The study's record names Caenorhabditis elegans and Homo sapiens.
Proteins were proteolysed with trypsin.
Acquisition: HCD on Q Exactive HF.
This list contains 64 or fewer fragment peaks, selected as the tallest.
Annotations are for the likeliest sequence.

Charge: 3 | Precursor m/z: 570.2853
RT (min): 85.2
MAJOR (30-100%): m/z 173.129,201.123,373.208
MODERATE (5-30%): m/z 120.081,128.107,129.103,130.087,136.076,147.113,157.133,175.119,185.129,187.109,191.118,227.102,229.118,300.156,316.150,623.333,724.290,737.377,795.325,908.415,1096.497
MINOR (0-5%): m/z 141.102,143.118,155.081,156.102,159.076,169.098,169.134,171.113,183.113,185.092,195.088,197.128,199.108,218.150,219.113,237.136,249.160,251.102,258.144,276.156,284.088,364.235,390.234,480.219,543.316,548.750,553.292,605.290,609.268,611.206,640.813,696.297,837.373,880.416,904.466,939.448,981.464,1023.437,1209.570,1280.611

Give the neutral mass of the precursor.
Subtract 1.00728 from the m/z and multiply the result by 3: 1707.834 Da.

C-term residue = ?
Lysine (K).

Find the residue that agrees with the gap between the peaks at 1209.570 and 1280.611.
A residue mass of 71.037, that of alanine (A), matches the observed gap of 71.041.

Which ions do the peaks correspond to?
129.103: y1-18, 130.087: y1-17, 143.118: internal-GI-28, 147.113: y1, 157.133: internal-IA-28, 171.113: internal-GI, 173.129: a2, 183.113: b2-18, 185.129: internal-IA, 187.109: y3(2+), 195.088: internal-GH, 199.108: internal-PE-28, 201.123: b2, 227.102: internal-PE, 229.118: internal-DI, 258.144: y2-18, 276.156: y2, 300.156: internal-DIA, 316.150: b3, 373.208: y3, 543.316: y5, 548.750: y10(2+), 605.290: y11(2+), 640.813: y12(2+), 981.464: y9, 1096.497: y10, 1209.570: y11, 1280.611: y12

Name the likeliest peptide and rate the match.
TVDIALDEDGHGIPEK (high)

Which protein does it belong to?
WSN domain-containing protein (CELE_K09F6.3, O16728, Caenorhabditis elegans), residues 1323 to 1338.